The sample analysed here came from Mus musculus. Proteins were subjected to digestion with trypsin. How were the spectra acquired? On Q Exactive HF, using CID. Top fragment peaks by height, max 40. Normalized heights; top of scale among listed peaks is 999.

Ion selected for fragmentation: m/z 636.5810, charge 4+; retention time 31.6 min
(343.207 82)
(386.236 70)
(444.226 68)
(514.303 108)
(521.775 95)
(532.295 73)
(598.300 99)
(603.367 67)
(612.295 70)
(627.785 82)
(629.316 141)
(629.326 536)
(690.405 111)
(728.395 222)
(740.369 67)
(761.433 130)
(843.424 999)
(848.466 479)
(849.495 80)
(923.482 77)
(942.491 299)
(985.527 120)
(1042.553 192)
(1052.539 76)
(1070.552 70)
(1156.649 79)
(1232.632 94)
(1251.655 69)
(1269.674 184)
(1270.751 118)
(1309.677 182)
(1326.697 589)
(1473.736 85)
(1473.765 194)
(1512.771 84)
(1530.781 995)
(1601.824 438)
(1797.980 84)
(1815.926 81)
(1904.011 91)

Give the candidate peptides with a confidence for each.
1. KGSLQDVDVAGFGNLGHSASFLAPR - 0.99

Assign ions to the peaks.
343.207 is y3 | 603.367 is y5 | 761.433 is y7 | 848.466 is y8 | 985.527 is y9 | 1042.553 is y10 | 521.775 is y10^2 | 1269.674 is y12 | 1326.697 is y13 | 1473.765 is y14 | 1530.781 is y15 | 1601.824 is y16 | 1815.926 is y18 | 386.236 is b4 | 514.303 is b5 | 629.326 is b6 | 728.395 is b7 | 843.424 is b8 | 942.491 is b9 | 1070.552 is b11 | 1251.655 is y12-H2O | 1309.677 is y13-NH3 | 1512.771 is y15-H2O | 612.295 is b6-NH3 | 1052.539 is b11-H2O | 629.316 is b13-NH3^2

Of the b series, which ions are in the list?
b4, b5, b6, b7, b8, b9 and b11.

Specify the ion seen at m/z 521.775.
For m/z 521.775, the assignment is y10^2: the last 10 residues (GHSASFLAPR), charge 2+.

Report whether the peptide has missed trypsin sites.
1 in total, after K1.

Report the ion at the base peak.
m/z 843.424 is identified as b8, representing the first 8 residues (KGSLQDVD), charge 1+.